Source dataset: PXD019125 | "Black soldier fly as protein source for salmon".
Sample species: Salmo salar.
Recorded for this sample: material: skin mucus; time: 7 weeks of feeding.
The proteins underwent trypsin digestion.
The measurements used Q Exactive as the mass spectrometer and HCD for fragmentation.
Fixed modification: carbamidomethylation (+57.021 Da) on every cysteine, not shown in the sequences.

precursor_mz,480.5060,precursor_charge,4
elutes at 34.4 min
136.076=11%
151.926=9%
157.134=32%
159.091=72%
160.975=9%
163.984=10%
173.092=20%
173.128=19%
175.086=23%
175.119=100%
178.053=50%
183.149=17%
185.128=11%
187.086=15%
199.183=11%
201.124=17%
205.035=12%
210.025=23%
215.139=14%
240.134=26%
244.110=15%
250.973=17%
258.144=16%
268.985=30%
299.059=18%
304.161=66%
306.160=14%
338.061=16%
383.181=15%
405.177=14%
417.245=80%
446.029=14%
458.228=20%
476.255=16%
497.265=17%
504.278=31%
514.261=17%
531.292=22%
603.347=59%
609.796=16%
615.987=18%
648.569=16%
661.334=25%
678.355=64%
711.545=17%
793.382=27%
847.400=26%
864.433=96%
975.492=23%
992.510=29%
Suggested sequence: LAEKELGWKADFNLER (firm)
Modified residues: none
Backbone bonds with an ion: 8 of 15
Protein's organism: Salmo salar
Assigned peaks:
175.12 y1 +R
304.16 y2 +E
417.25 y3 +L
531.29 y4 +N
678.36 y5 +F
793.38 y6 +D
992.51 y8 +KA
185.13 b2 +LA
514.26 y4-17
661.33 y5-17
847.40 y7-17
975.49 y8-17
609.80 y10-17^2
157.13 a2
240.13 internal EK-18
258.14 internal EK
159.09 imm(W)